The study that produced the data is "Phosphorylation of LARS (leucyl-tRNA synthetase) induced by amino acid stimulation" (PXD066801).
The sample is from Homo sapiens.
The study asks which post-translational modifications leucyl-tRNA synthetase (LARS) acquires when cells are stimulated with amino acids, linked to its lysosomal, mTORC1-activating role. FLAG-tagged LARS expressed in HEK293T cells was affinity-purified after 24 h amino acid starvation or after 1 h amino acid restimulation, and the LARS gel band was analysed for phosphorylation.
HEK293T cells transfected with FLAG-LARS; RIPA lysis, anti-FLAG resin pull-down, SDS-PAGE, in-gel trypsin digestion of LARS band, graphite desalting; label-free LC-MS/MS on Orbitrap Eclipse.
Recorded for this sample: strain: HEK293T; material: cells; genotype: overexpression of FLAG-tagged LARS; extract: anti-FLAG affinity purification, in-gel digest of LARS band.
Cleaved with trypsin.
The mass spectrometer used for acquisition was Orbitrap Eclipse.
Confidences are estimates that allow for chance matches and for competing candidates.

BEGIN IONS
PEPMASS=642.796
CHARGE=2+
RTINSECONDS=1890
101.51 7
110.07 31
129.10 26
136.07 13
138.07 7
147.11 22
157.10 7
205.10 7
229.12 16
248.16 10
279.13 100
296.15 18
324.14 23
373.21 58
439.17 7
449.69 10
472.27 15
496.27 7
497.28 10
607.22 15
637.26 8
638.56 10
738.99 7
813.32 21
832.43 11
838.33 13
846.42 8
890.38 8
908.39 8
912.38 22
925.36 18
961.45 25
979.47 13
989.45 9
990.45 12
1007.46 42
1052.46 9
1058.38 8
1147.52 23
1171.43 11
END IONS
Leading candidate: HWDASTDVPEK
Confidence: very high, 99%
Modified residues: none; Molecular formula: C56H81N15O20; Calculated monoisotopic mass: 1283.5782 Da; Order taken from the database: A4-D7, P9-E10
Fragment assignments: 110.07 = immonium H, 129.10 = y1-H2O, 147.11 = y1, 296.15 = a2, 324.14 = b2, 373.21 = y3, 439.17 = b3, 472.27 = y4, 813.32 = b7, 846.42 = y8, 912.38 = b8, 961.45 = y9, 1147.52 = y10